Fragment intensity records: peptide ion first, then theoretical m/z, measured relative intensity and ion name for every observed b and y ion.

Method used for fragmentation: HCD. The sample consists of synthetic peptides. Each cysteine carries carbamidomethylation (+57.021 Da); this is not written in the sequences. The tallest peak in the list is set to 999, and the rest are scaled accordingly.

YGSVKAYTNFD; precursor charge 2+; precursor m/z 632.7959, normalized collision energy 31
134.045 / 110 = y1+
221.092 / 539 = b2+
281.113 / 989 = y2+
308.124 / 270 = b3+
395.156 / 30 = y3+
407.193 / 110 = b4+
435.721 / 40 = b8++
492.743 / 80 = b9++
496.204 / 30 = y4+
535.287 / 110 = b5+
566.277 / 70 = b10++
606.325 / 340 = b6+
769.388 / 250 = b7+
858.399 / 140 = y7+
870.436 / 280 = b8+
957.468 / 70 = y8+
984.479 / 999 = b9+
1044.500 / 60 = y9+
1101.521 / 110 = y10+
1131.547 / 40 = b10+

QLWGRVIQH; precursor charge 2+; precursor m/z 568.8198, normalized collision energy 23
156.077 / 999 = y1+
242.150 / 140 = b2+
284.135 / 90 = y2+
397.219 / 60 = y3+
448.248 / 120 = y7++
491.285 / 120 = b8++
709.410 / 110 = y6+
853.504 / 190 = b7+
895.490 / 460 = y7+
981.563 / 649 = b8+

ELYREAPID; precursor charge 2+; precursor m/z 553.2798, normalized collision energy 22
134.045 / 170 = y1+
243.134 / 70 = b2+
344.182 / 669 = y3+
381.693 / 220 = b6++
415.219 / 30 = y4+
430.219 / 999 = b7++
486.761 / 370 = b8++
544.261 / 280 = y5+
562.298 / 30 = b4+
700.362 / 30 = y6+
762.378 / 689 = b6+
863.426 / 170 = y7+
972.515 / 160 = b8+

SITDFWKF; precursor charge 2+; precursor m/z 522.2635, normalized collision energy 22
166.086 / 130 = y1+
201.123 / 340 = b2+
294.181 / 60 = y2+
302.171 / 40 = b3+
417.198 / 10 = b4+
422.205 / 60 = y6++
439.724 / 20 = b7++
478.747 / 10 = y7++
480.261 / 40 = y3+
564.266 / 20 = b5+
627.329 / 60 = y4+
742.356 / 100 = y5+
750.346 / 40 = b6+
843.404 / 999 = y6+
878.441 / 40 = b7+

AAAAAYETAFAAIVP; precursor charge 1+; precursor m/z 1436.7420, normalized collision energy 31
285.156 / 320 = b4+
356.193 / 899 = b5+
519.256 / 430 = b6+
648.299 / 430 = b7+
749.346 / 849 = b8+
820.384 / 889 = b9+
967.452 / 999 = b10+
1038.489 / 539 = b11+
1109.526 / 579 = b12+

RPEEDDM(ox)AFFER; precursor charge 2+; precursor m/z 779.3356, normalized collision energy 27
175.119 / 500 = y1+
627.273 / 500 = b5+
742.300 / 999 = b6+
816.371 / 500 = y6+

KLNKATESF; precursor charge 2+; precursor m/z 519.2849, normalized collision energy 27
166.086 / 629 = y1+
242.186 / 130 = b2+
253.118 / 999 = y2+
356.229 / 110 = b3+
382.161 / 80 = y3+
393.229 / 170 = b7++
436.745 / 649 = b8++
483.209 / 70 = y4+
484.324 / 170 = b4+
554.246 / 60 = y5+
555.361 / 140 = b5+
656.409 / 140 = b6+
682.341 / 130 = y6+
785.452 / 649 = b7+
796.384 / 679 = y7+
872.484 / 290 = b8+
909.468 / 739 = y8+

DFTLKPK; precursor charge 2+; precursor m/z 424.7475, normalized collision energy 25
147.113 / 30 = y1+
244.166 / 280 = y2+
263.103 / 280 = b2+
293.700 / 90 = y5++
364.150 / 100 = b3+
367.234 / 170 = y6++
372.261 / 150 = y3+
485.345 / 250 = y4+
586.392 / 999 = y5+
702.382 / 20 = b6+
733.461 / 10 = y6+

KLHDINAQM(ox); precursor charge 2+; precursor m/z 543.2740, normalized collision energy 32
166.053 / 999 = y1+
242.186 / 80 = b2+
294.112 / 110 = y2+
361.203 / 40 = b6++
365.149 / 40 = y3+
379.245 / 180 = b3+
396.722 / 230 = b7++
460.751 / 80 = b8++
479.192 / 20 = y4+
494.272 / 170 = b4+
607.356 / 190 = b5+
721.399 / 170 = b6+
792.436 / 310 = b7+
844.362 / 30 = y7+
920.495 / 320 = b8+

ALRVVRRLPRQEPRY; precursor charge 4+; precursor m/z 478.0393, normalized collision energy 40
182.081 / 824 = y1+
185.128 / 105 = b2+
218.121 / 35 = y3++
284.528 / 18 = b7+++
338.182 / 35 = y2+
341.230 / 105 = b3+
348.237 / 175 = b6++
405.563 / 70 = y9+++
406.607 / 123 = b10+++
426.288 / 88 = b7++
435.235 / 999 = y3+
440.298 / 70 = b4+
449.293 / 140 = b11+++
473.249 / 140 = y7++
492.307 / 350 = b12+++
523.643 / 53 = y12+++
524.658 / 140 = b13+++
529.791 / 123 = y8++
531.356 / 123 = b9++
607.841 / 88 = y9++
692.336 / 123 = y5+

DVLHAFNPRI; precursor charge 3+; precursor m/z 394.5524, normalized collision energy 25
132.102 / 17 = y1+
193.132 / 152 = y3++
215.103 / 220 = b2+
233.126 / 169 = b4++
250.153 / 68 = y4++
288.203 / 34 = y2+
328.187 / 152 = b3+
385.256 / 779 = y3+
427.735 / 847 = y7++
465.246 / 85 = b4+
484.277 / 999 = y8++
499.299 / 305 = y4+
533.811 / 68 = y9++
536.283 / 119 = b5+
646.367 / 220 = y5+
683.351 / 85 = b6+
717.404 / 745 = y6+
854.463 / 34 = y7+

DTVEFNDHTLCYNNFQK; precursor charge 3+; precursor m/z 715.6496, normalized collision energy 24
147.113 / 20 = y1+
217.082 / 290 = b2+
275.171 / 20 = y2+
316.150 / 80 = b3+
407.198 / 10 = y6++
422.240 / 20 = y3+
445.193 / 70 = b4+
487.213 / 20 = y7++
530.223 / 20 = b9++
536.283 / 30 = y4+
592.261 / 10 = b5+
650.326 / 40 = y5+
662.809 / 40 = y10++
720.322 / 40 = y11++
777.344 / 150 = y12++
813.389 / 70 = y6+
850.878 / 699 = y13++
915.399 / 999 = y14++
964.933 / 689 = y15++
973.420 / 110 = y7+
1086.504 / 30 = y8+
1187.551 / 30 = y9+

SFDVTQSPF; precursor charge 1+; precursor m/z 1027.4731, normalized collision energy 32
235.108 / 190 = b2+
263.139 / 719 = y2+
350.135 / 999 = b3+
350.171 / 130 = y3+
449.203 / 140 = b4+
550.251 / 140 = b5+
678.309 / 40 = b6+
765.341 / 60 = b7+

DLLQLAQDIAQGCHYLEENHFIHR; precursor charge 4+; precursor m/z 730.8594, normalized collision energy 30
175.119 / 160 = y1+
229.118 / 899 = b2+
312.178 / 150 = y2+
342.202 / 370 = b3+
425.262 / 50 = y3+
470.261 / 200 = b4+
571.263 / 40 = y13+++
572.330 / 120 = y4+
583.345 / 120 = b5+
637.629 / 150 = y15+++
654.382 / 40 = b6+
675.323 / 40 = y16+++
679.336 / 50 = y10++
709.389 / 40 = y5+
713.666 / 150 = y17+++
747.865 / 70 = y11++
756.352 / 210 = y18+++
780.031 / 420 = y19+++
817.726 / 220 = y20+++
823.432 / 50 = y6+
827.881 / 40 = y12++
856.392 / 430 = y13++
920.421 / 300 = y14++
952.475 / 110 = y7+
955.939 / 999 = y15++
1012.481 / 270 = y16++
1069.995 / 659 = y17++
1081.517 / 90 = y8+
1134.024 / 90 = y18++
1169.543 / 270 = y19++
1194.601 / 70 = y9+